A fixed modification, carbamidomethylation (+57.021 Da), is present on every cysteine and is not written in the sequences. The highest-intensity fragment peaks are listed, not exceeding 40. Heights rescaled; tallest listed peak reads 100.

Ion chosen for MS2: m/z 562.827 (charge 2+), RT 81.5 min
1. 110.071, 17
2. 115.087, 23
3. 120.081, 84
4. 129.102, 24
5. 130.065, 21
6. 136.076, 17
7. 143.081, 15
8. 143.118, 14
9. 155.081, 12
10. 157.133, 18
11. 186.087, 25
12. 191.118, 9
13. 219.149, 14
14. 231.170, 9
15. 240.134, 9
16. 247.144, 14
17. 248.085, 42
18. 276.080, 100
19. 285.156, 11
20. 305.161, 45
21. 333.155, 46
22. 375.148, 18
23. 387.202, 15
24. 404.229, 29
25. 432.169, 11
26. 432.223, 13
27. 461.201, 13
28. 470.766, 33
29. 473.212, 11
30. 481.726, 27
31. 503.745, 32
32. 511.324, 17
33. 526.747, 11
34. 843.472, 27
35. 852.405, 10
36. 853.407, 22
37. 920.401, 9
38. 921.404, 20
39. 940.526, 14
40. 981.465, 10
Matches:
  ALPGFQPLGPK | more likely than not
Peak identities:
120.081 → imm F
333.155 → int. GFQ
470.766 → y9 2+
843.472 → y8
129.102 → y1-H2O
157.133 → a2
511.324 → y5
940.526 → y9

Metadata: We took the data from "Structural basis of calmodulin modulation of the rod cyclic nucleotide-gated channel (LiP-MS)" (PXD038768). Organism(s): Bos taurus. Conditions of this sample: material: rod outer segment membranes. The digestion used trypsin. Fragmentation by HCD; spectra measured on Orbitrap Exploris 480.